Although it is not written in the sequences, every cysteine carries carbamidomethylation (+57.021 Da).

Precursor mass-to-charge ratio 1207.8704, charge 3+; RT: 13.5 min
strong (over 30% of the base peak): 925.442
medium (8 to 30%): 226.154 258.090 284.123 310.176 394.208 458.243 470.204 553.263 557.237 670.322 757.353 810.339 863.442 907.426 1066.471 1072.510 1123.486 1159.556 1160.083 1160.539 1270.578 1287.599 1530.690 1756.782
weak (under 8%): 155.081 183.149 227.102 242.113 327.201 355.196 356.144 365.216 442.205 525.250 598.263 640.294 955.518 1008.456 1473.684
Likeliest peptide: MSGPLGPEEASPKPDDPCPEGWQSFPASLSCYK (90%)
Mods: only the fixed ones
Molecular formula: C158H233N39O53S3
Precursor error: -0.1 ppm
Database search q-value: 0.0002
Measured neutral mass: 3620.589 Da
Interpreted peaks:
- y2, 310.176
- y3, 470.204
- y4, 557.237
- y5, 670.322
- y6, 757.353
- y8, 925.442
- y9, 1072.510
- y11, 1287.599
- y12, 1473.684
- y13, 1530.690
- y15, 1756.782
- y8-H2O, 907.426
- y11-NH3, 1270.578
- b3-H2O, 258.090
- b6-H2O, 525.250
- int(GP), 155.081
- int(PK), 226.154
- int(PE), 227.102
- int(SGP), 242.113
- int(GPE), 284.123
- int(SGPL), 355.196
- int(PEE), 356.144
- int(PLGP), 365.216
- int(PKPDD), 553.263
- int(PEGWQ), 598.263

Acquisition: The study provides deep-scale proteomes of cell lines used in SARS-CoV-2 research (Calu-3, Caco-2, ACE2-transfected A549 and Vero E6) and follows proteome changes in Vero E6 cells on viral infection. It also builds spectral libraries for DIA and PRM assays of SARS-CoV-2 proteins. The peptides result from digestion with trypsin. Measured on Orbitrap Fusion Lumos.